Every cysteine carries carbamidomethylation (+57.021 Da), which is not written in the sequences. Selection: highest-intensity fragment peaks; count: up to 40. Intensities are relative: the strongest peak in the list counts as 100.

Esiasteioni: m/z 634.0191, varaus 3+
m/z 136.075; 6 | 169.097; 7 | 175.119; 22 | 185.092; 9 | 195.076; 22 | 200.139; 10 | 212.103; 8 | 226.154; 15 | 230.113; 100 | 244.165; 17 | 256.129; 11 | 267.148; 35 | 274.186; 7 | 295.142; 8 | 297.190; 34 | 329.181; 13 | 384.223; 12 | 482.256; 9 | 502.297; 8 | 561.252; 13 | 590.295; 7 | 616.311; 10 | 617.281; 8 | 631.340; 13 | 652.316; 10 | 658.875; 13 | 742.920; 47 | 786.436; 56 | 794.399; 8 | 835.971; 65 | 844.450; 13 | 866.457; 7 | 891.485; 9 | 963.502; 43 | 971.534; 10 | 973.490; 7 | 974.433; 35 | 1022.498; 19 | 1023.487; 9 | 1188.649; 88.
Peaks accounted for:
175.12 y1
652.32 y4
866.46 y6
963.50 y7
482.26 y7(2+)
1188.65 y9
658.88 y10(2+)
742.92 y12(2+)
786.44 y13(2+)
835.97 y14(2+)
230.11 b2
329.18 b3
891.49 y15-NH3(2+)
212.10 b2-H2O
169.10 int. PA
185.09 int. SP
200.14 int. AK
226.15 int. KP
256.13 int. SPA
297.19 int. PAK
384.22 int. SPAK
136.08 Imm-Y
Match: TQVSPAKPKPTIQWYR
Confidence: confident
PTMs: none
Theoretical neutral mass: 1899.0367 Da
Precursor mass error: -0.6 ppm
Share of listed intensity explained: 71%
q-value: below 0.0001
Precursor neutral mass: 1899.035 Da
Stretches of unproven order: T1-Q2, P5-A6, P8-K9, T11-I12, Q13-Y15

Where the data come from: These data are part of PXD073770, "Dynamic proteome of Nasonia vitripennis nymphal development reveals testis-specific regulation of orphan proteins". The sample was taken from Nasonia vitripennis. The sample was digested using trypsin. Measurements were performed with Q Exactive HF as the instrument.